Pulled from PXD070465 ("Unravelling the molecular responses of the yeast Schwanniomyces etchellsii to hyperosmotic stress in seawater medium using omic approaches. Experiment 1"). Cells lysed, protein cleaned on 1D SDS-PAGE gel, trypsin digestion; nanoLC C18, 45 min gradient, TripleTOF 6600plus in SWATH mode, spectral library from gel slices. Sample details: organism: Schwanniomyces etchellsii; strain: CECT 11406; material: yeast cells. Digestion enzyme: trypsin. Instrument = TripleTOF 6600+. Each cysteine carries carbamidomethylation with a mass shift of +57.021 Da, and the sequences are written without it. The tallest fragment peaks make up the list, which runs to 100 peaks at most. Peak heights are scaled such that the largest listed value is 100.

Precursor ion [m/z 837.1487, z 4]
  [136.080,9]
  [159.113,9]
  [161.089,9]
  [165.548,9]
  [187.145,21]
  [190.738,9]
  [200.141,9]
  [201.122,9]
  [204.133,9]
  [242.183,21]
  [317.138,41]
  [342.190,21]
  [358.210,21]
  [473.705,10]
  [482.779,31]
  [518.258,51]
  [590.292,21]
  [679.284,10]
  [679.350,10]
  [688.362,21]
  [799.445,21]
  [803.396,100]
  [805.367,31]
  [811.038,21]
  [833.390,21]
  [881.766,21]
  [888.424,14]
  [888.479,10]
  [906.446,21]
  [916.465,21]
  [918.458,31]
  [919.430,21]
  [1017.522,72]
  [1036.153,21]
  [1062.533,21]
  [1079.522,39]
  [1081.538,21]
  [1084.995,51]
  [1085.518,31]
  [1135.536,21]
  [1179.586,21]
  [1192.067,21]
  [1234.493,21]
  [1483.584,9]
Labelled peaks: y4 518.258, y6 +GI 688.362, y7 +D 803.396, y8 +I 916.465, y9 +T 1017.522, b2 +LK 242.183, b9 1079.522
Top hit: LKHEDEVLDVPTGHHVACCMTIDGIDEVR
Probability: 90%
Chemical formula: C140H225N41O48S3 | Calculated monoisotopic mass: 3344.5588 Da | Precursor mass error: +2.1 ppm | Explained intensity: 32% | Precursor neutral mass: 3344.566 Da | Stretches of unproven order: L1-K2, H3-D9, V10-M20, G24-I25, D26-R29